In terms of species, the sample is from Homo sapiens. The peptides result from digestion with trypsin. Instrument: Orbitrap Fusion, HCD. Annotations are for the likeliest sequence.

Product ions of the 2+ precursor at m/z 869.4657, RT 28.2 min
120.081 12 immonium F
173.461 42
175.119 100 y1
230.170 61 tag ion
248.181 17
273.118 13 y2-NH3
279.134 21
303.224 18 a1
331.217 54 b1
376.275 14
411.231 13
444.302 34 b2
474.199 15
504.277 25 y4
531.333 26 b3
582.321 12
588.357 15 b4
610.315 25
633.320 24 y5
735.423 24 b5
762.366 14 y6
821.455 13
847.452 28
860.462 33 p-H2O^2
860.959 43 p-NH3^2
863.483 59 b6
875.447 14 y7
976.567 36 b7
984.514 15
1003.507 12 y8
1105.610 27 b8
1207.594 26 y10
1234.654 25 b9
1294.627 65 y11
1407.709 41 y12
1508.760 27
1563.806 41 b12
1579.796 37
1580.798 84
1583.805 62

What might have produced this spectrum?
(+229.16)-TISGFQIEETIDR
Confidence in the match: confident, 99%
Not ruled out: -

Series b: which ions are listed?
b1, b2, b3, b4, b5, b6, b7, b8, b9 and b12.

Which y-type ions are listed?
y1, y4, y5, y6, y7, y8, y10, y11 and y12.